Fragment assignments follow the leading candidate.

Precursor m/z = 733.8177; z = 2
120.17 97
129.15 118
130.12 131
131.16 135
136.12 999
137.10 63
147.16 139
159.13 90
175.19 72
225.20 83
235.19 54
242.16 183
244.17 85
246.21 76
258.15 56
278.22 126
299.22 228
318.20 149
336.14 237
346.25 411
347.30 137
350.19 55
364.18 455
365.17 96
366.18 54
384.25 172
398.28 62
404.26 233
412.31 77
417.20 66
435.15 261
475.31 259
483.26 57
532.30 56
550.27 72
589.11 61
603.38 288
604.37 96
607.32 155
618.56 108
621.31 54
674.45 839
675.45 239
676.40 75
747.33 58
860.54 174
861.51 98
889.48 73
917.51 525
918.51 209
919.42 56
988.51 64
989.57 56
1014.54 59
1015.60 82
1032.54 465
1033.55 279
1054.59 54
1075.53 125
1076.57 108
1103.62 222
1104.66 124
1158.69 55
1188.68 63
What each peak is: imm(Y) (136.12); imm(W) (159.13); y1 (175.19); y2 (246.21); a3 (336.14); b3-H2O (346.25); y3 (347.30); b3 (364.18); b3+i (365.17); y4 (404.26); b4-H2O (417.20); b4 (435.15); y5 (475.31); b5-H2O (532.30); b5 (550.27); b6-H2O (589.11); y6 (603.38); y6+i (604.37); b6 (607.32); y7 (674.45); y7+i (675.45); y8 (860.54); y8+i (861.51); y9 (917.51); y9+i (918.51); y10-H2O (1014.54); y10-NH3 (1015.60); y10 (1032.54); y10+i (1033.55); y11 (1103.62); y11+i (1104.66)
Plausible peptides:
* [Formyl]-DGYADGWAQAGTAR | 0.75
Precursor neutral mass: 1465.621 Da

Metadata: Enzyme used for proteolysis: trypsin. Fragment spectra were generated by HCD and measured on Orbitrap Fusion. The fragment scans are low resolution (about ±0.5 m/z).